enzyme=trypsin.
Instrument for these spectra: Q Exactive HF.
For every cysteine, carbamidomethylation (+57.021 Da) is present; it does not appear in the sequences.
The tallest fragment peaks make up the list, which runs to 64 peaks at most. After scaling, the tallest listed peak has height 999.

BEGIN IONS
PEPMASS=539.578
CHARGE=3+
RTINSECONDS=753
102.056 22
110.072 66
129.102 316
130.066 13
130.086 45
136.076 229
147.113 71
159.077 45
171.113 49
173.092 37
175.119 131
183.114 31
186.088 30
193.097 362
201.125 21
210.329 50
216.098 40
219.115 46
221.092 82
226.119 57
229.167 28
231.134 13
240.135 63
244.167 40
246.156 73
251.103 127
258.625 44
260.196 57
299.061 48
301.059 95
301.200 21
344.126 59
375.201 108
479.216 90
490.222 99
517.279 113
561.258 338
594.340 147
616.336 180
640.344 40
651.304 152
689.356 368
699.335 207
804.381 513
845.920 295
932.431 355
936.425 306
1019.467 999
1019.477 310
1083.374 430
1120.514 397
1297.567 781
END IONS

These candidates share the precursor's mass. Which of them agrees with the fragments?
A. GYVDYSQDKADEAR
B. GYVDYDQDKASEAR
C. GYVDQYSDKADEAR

Best fit: A
Matches (b and y ions) = 11 for A, 6 for B and 9 for C.

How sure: 0.99
Annotated peaks: 102.056 -> immonium E; 136.076 -> immonium Y; 175.119 -> y1; 193.097 -> a2; 216.098 -> int(SQ); 221.092 -> b2; 246.156 -> y2; 251.103 -> int(YS); 375.201 -> y3; 490.222 -> y4; 561.258 -> y5; 689.356 -> y6; 804.381 -> y7; 932.431 -> y8; 1019.477 -> y9; 1297.567 -> y11